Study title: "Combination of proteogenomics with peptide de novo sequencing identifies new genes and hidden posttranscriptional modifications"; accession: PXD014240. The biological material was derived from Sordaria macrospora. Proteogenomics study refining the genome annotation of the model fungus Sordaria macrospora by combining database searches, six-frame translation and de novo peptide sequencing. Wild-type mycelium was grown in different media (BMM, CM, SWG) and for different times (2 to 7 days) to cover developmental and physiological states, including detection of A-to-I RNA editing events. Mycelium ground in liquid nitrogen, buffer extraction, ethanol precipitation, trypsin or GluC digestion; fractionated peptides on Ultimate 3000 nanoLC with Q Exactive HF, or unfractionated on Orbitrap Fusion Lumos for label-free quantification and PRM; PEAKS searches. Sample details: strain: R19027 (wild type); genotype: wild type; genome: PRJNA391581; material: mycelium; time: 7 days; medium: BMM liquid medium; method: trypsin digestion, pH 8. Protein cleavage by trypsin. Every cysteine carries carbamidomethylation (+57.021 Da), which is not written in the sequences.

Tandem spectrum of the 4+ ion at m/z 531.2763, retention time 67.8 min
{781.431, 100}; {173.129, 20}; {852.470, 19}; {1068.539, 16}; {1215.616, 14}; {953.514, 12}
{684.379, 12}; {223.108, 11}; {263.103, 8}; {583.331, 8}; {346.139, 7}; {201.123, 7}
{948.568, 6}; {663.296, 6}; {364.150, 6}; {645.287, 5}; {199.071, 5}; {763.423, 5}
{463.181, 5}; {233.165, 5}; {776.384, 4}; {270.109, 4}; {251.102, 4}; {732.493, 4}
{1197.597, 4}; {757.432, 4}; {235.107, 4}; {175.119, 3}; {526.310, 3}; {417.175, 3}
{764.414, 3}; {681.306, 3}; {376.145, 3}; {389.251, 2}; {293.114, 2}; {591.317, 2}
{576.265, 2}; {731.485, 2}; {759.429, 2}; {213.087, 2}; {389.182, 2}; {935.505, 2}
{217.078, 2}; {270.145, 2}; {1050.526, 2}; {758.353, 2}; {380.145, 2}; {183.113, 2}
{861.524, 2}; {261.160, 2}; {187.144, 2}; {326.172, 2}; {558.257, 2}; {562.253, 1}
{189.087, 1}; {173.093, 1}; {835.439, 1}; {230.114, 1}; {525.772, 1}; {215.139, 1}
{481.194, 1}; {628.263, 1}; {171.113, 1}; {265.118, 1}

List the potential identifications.
1. SLSYETIIFDTAPTGHTLR - 99%

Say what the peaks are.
{"173.093": "int(TA)", "173.129": "a2+", "175.119": "y1+", "183.113": "b2-H2O+", "187.144": "int(TI-CO)", "201.123": "b2+", "215.139": "int(TI)", "223.108": "int(SY-CO)", "233.165": "int(IF-CO)", "235.107": "int(FD-CO)", "251.102": "int(SY)", "261.160": "int(IF)", "263.103": "int(FD)", "265.118": "int(YE-CO)", "270.145": "b3-H2O+", "293.114": "int(YE)", "346.139": "int(FDT-H2O)", "364.150": "int(FDT)", "380.145": "int(SYE)", "389.251": "y3+", "481.194": "int(SYET)", "525.772": "y10-H2O++", "526.310": "y4+", "562.253": "b5-H2O+", "583.331": "y5+", "663.296": "b6-H2O+", "681.306": "b6+", "684.379": "y6+", "763.423": "y7-H2O+", "776.384": "b7-H2O+", "781.431": "y7+", "835.439": "y8-NH3+", "852.470": "y8+", "935.505": "y9-H2O+", "953.514": "y9+", "1050.526": "y10-H2O+", "1068.539": "y10+", "1197.597": "y11-H2O+", "1215.616": "y11+"}

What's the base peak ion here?
At m/z 781.431: y7+, corresponding to the last 7 residues (PTGHTLR), charge 1+.